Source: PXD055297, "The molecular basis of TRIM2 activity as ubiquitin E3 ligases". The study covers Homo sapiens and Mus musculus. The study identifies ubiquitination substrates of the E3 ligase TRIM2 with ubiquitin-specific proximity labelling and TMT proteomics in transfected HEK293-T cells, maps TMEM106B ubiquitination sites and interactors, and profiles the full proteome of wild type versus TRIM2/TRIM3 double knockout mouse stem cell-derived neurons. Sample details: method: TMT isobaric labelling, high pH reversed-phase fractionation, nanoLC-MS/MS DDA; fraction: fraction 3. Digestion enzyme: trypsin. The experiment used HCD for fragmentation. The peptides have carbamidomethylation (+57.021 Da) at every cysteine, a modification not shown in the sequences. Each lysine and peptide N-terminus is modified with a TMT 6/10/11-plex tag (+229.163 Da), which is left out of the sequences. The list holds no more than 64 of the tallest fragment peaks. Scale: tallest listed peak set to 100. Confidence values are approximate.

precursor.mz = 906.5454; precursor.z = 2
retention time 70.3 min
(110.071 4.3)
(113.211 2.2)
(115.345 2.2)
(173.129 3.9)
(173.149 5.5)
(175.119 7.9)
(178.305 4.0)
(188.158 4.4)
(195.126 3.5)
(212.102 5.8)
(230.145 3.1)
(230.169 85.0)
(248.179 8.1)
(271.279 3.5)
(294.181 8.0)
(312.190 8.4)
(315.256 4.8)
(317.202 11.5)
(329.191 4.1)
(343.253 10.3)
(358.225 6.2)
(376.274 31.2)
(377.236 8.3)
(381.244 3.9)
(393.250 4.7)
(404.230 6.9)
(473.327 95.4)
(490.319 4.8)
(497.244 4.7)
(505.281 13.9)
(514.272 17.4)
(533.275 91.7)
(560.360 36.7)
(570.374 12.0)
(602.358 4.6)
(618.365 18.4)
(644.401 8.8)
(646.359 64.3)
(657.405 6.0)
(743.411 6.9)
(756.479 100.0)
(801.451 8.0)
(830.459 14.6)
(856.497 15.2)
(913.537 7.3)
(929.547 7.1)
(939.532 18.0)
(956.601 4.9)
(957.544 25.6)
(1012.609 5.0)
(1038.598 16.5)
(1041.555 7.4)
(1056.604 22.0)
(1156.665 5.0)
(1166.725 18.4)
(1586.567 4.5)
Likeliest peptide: SSELPLTVPVSPK
Conf.: 99%
Modified residues: only the fixed ones
Theoretical neutral mass: 1811.0810 Da
Precursor mass error: -2.6 ppm
Share of listed intensity explained: 77%
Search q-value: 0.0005
Source protein: Targeting protein for Xklp2 (Tpx2, A2APB8)
Position in protein: 727-739
Neutral mass: 1811.076 Da
Identified fragments: 756.479 = y5; 473.327 = y2; 533.275 = b3; 230.169 = cleaved tag; 646.359 = b4; 560.360 = y3; 376.274 = y1; 957.544 = b7; 1056.604 = b8; 1166.725 = y9; 618.365 = a4; 939.532 = b7-H2O; 1038.598 = b8-H2O; 856.497 = b6; 505.281 = a3; 317.202 = b1; 312.190 = int(PLT); 294.181 = int(PLT-H2O); 929.547 = a7; 743.411 = b5; 404.230 = b2; 956.601 = y7